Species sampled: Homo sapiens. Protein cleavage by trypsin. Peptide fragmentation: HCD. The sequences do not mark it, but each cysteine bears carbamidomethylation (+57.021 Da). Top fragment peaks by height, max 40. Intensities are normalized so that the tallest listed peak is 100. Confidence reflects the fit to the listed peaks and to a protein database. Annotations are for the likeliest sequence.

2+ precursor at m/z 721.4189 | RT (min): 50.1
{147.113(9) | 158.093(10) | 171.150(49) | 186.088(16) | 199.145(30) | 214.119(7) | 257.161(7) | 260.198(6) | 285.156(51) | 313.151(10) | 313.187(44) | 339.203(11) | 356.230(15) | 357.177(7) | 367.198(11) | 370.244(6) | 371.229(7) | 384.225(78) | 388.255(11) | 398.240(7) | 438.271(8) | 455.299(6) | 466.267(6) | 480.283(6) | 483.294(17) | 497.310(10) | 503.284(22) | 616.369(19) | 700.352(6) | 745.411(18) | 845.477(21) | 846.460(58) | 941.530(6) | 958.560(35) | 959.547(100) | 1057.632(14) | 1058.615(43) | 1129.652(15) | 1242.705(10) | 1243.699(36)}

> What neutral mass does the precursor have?
A neutral mass of 1440.823 Da follows from (m/z − 1.00728) × 2.

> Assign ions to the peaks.
ion	m/z
y1+	147.113
y2+	260.198
y3+	388.255
y4+	503.284
y5+	616.369
y6+	745.411
y7+	846.460
y8+	959.547
y9+	1058.615
y10+	1129.652
y11+	1243.699
b2+	199.145
b3+	313.187
b4+	384.225
b5+	483.294
y3-H2O+	370.244
y3-NH3+	371.229
y8-H2O+	941.530
b4-NH3+	367.198
b5-NH3+	466.267
a2+	171.150
a4+	356.230
a5+	455.299
internal NA-CO	158.093
internal NA	186.088
internal VN	214.119
internal VNA	285.156
internal IDQ	357.177
internal NAVL	398.240

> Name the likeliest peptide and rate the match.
{"VVNAVLTQ(deam)IDQIK": "99%"}

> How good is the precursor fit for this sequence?
Theoretical m/z = 721.4167, thus error = +3.1 ppm.

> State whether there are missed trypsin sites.
No.